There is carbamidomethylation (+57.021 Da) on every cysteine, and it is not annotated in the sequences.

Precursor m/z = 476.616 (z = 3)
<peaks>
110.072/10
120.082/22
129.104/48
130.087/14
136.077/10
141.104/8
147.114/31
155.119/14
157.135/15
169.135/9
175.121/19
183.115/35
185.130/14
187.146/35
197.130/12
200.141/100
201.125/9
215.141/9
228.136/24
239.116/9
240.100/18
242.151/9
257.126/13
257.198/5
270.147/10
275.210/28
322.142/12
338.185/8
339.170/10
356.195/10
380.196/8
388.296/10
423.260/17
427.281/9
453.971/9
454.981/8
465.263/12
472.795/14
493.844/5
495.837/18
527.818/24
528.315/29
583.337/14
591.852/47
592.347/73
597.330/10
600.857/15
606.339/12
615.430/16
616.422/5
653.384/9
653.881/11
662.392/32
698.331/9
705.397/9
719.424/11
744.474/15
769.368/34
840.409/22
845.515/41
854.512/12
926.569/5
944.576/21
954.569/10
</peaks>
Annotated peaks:
200.141 → a2+
592.347 → y10-NH3++
129.104 → y1-H2O+
591.852 → y10-H2O++
845.515 → y7+
183.115 → VT-H2O internal
147.114 → y1+
528.315 → y9-NH3++
275.210 → y2+
228.136 → b2+
527.818 → y9-H2O++
944.576 → y8+
423.260 → y7++
615.430 → y5+
744.474 → y6+
600.857 → y10++
472.795 → y8++
130.087 → y1-NH3+
257.126 → QQ internal
356.195 → b3+
339.170 → b3-NH3+
388.296 → y3+
201.125 → VT internal
242.151 → LQ internal
338.185 → b3-H2O+
257.198 → y2-H2O+
926.569 → y8-H2O+
Top hit: NLQQVTENLIKK, very strong, 99%
Modifications: none; Matched intensity: 57%; Source protein: BMP/retinoic acid-inducible neural-specific protein 2 (BRINP2, Q9C0B6); Taxon: Homo sapiens; Precursor neutral mass: 1426.826 Da

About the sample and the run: The analysed material came from Homo sapiens. Precursors were fragmented using HCD.